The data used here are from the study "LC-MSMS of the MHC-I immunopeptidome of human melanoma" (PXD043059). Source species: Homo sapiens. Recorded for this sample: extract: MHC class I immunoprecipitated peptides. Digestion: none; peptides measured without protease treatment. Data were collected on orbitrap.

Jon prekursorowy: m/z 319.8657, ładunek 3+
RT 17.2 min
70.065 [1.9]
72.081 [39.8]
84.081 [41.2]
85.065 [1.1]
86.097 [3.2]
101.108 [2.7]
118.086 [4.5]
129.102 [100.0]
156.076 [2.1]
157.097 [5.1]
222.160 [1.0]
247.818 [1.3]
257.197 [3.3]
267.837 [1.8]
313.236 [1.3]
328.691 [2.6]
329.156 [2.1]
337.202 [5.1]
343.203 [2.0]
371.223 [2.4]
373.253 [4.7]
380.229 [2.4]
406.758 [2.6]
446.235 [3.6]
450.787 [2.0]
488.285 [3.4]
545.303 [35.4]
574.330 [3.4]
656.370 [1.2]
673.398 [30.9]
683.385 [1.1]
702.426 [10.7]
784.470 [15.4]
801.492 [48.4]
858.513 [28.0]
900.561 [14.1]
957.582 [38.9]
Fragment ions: y1 +V = 118.09; y3 +RV = 373.25; y4 +D = 488.29; y5 +G = 545.30; y6 +K = 673.40; y6(2+) = 337.20; y7 +K = 801.49; y7(3+) = 267.84; y8 +V = 900.56; y8(2+) = 450.79; b2 +GV = 157.10; b7(2+) = 371.22; y6-17 = 656.37; y6-17(2+) = 328.69; y7-17 = 784.47; a2 = 129.10; a3 = 257.20; parent = 957.58; internal-GDR = 329.16; Imm-V = 72.08; Imm-K-17 = 84.08; Imm-K = 101.11
Peptide: GVKKGDRVV
Estimated confidence: very high
Formula: C41H76N14O12
Calculated mass: 956.5767 Da
Mass error: -1.5 ppm
From protein: Acetoacetyl-CoA synthetase (AACS, Q86V21)
Position in protein: 149-157